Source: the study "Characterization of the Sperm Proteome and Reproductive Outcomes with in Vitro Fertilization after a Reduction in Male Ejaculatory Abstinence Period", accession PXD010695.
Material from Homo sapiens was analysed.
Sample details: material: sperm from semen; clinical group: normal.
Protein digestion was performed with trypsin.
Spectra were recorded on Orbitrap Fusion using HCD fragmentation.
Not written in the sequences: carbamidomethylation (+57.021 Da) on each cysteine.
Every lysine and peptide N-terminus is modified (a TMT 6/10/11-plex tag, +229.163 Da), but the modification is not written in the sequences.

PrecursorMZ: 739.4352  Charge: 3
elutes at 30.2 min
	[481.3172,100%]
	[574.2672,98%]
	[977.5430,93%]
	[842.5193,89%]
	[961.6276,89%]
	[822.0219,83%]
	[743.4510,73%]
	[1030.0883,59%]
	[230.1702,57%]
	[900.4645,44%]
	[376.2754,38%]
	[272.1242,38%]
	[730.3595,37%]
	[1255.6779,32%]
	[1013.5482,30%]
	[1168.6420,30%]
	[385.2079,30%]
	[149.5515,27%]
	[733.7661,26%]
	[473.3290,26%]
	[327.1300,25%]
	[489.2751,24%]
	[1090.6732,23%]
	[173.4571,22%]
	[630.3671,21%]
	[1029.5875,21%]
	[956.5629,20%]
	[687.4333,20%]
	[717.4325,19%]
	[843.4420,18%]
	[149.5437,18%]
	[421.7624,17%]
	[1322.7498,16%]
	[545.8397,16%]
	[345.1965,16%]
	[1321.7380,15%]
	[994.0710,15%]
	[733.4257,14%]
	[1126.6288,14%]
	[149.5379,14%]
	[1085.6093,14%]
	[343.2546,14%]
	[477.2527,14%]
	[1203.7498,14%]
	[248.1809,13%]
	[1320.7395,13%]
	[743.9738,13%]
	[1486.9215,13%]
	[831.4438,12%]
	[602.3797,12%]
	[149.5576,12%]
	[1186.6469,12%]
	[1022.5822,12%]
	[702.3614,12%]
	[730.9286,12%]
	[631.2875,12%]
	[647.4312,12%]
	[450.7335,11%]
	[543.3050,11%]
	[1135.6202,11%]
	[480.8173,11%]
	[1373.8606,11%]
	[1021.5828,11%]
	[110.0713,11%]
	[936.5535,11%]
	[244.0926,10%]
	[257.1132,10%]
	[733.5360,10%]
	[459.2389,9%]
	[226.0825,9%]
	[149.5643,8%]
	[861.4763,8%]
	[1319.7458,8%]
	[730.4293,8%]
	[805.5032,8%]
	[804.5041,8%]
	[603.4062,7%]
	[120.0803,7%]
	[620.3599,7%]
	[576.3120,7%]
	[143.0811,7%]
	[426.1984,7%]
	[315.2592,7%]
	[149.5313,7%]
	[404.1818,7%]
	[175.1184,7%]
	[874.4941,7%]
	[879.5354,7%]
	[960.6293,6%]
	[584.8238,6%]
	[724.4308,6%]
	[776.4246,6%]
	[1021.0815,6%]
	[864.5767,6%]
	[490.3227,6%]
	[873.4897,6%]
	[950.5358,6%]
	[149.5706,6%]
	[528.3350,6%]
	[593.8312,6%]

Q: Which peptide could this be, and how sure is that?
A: DNN(deam)GVIGLLEPMKK
Confidence: secure, 99%

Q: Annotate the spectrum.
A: 481.3172 y4^2 | 574.2672 b3 | 961.6276 y4 | 822.0219 y11^2 | 230.1702 cleaved tag | 900.4645 b7 | 376.2754 y1 | 272.1242 int. N(deam)GV | 730.3595 b5 | 1255.6779 b10 | 1013.5482 b8 | 385.2079 int. N(deam)GVI | 733.7661 p-NH3^3 | 1090.6732 y5 | 687.4333 y8^2 | 843.4420 b6 | 545.8397 y5^2 | 345.1965 b1 | 733.4257 p-H2O^3 | 1126.6288 b9 | 1203.7498 y6 | 743.9738 y9^2 | 602.3797 y6^2 | 702.3614 a5 | 631.2875 b4 | 1373.8606 y8 | 936.5535 y13^2 | 733.5360 y2 | 459.2389 b2 | 879.5354 y12^2 | 864.5767 y3

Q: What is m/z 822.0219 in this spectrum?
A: m/z 822.0219 is y11^2: the last 11 residues (GVIGLLEPMKK), charge 2+.

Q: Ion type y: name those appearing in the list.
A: y1, y2, y3, y4, y5, y6, y8, y9, y11, y12 and y13.

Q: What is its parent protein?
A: Regulator of chromosome condensation (RCC1, P18754), residues 148 to 161.